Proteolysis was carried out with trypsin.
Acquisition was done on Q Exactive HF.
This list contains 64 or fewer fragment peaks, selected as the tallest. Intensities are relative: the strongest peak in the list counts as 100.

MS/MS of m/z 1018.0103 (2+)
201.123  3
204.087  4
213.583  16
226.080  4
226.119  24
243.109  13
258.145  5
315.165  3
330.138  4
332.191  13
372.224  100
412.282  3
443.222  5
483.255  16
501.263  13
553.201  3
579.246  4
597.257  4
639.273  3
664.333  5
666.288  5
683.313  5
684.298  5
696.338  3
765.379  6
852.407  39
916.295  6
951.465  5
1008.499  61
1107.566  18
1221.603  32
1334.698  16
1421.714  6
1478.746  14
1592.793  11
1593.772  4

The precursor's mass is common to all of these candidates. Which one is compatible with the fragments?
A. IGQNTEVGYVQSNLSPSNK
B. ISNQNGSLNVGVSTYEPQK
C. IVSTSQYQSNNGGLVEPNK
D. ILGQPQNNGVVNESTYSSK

B - ISNQNGSLNVGVSTYEPQK. Count of matched b and y ions: 0 for A, 16 for B, 0 for C and 0 for D.

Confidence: 99%
Peak annotations:
- 372.224: y3
- 501.263: y4
- 664.333: y5
- 765.379: y6
- 852.407: y7
- 951.465: y8
- 1008.499: y9
- 1107.566: y10
- 1221.603: y11
- 1334.698: y12
- 1421.714: y13
- 1478.746: y14
- 1592.793: y15
- 201.123: b2
- 315.165: b3
- 443.222: b4
- 258.145: y2-NH3
- 483.255: y4-H2O
- 597.257: b6-NH3
- 683.313: b7-H2O
- 684.298: b7-NH3
- 226.119: internal-PQ
- 243.109: internal-NQ
- 330.138: internal-SNQ